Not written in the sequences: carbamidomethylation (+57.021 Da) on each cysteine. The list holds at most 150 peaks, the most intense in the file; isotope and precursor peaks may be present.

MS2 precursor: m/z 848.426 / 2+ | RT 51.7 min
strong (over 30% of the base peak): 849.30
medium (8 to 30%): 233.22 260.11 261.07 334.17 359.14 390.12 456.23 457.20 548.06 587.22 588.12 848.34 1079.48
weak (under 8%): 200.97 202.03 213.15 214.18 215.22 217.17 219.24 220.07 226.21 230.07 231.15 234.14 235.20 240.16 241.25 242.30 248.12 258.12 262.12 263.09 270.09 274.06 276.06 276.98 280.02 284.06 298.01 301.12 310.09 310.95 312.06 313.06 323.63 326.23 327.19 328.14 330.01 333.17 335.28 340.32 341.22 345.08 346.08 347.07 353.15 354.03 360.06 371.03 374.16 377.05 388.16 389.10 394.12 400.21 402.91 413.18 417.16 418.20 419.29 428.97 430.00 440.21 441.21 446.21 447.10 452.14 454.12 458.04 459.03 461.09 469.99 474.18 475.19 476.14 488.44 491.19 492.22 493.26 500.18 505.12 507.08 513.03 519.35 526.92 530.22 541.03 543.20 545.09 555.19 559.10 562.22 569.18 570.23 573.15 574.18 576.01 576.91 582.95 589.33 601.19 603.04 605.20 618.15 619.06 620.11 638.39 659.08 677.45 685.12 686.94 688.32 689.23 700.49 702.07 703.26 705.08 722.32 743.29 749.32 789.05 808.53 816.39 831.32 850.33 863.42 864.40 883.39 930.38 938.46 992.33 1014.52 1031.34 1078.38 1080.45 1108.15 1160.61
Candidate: CSEQLSQYLMPVIK
How sure: 99%
Formula: C74H122N18O23S2
Theoretical neutral mass: 1694.8372 Da
Explained intensity: 11%
Cleavages seen: 8 of 13
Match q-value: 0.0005
Taxon: Bacillus subtilis
Measured neutral mass: 1694.837 Da
Termini: one end was not made by the enzyme
Assignments: y_2 at 260.11, y_3-H2O at 341.22, y_3 at 359.14, b_3 at 377.05, y_4 at 456.23, y_4 isotope at 457.20, b_4 at 505.12, y_5 at 587.22, b_5-NH3 at 601.19, b_5 at 618.15, y_7 at 863.42

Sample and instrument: organism=Bacillus subtilis subsp. subtilis NCIB 3610 = ATCC 6051 = DSM 10. Recorded for this sample: strain: NCIB 3610; material: pellicle biofilm cells; time: 32 h. The proteins underwent trypsin digestion. Fragmented using HCD. Fragment tolerance: 0.5 m/z.